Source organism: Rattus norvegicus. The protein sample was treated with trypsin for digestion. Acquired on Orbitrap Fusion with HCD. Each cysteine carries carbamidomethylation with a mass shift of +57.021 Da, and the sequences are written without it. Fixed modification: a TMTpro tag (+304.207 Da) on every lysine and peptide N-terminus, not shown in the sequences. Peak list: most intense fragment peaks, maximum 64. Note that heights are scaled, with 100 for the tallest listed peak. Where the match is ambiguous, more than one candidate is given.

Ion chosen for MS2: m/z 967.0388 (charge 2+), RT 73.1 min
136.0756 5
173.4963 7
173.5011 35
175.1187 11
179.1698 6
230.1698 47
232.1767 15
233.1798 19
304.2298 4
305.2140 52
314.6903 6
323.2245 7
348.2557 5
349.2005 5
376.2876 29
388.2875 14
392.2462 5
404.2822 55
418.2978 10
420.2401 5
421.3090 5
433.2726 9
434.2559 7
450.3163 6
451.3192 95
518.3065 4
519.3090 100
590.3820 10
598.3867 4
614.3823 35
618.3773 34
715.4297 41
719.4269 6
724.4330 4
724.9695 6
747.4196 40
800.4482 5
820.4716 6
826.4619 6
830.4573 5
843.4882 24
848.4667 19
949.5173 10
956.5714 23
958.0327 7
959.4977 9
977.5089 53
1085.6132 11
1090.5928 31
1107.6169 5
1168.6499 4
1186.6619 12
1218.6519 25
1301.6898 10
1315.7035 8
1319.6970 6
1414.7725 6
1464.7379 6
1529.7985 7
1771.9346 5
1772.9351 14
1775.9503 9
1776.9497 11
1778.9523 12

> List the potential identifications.
1. VDVETELQTYK, probability 0.99

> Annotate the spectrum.
immonium Y = 136.0756, tag ion = 305.2140, a1+ = 376.2876, b1+ = 404.2822, y1+ = 451.3192, b2+ = 519.3090, a3+ = 590.3820, y2+ = 614.3823, b3+ = 618.3773, y3+ = 715.4297, a4+ = 719.4269, b4+ = 747.4196, a5+ = 820.4716, y4-NH3+ = 826.4619, b5-H2O+ = 830.4573, y4+ = 843.4882, b5+ = 848.4667, a6+ = 949.5173, y5+ = 956.5714, parent-H2O++ = 958.0327, b6-H2O+ = 959.4977, b6+ = 977.5089, y6+ = 1085.6132, b7+ = 1090.5928, y7-H2O+ = 1168.6499, y7+ = 1186.6619, b8+ = 1218.6519, b9-H2O+ = 1301.6898, y8+ = 1315.7035, b9+ = 1319.6970, y9+ = 1414.7725, y10+ = 1529.7985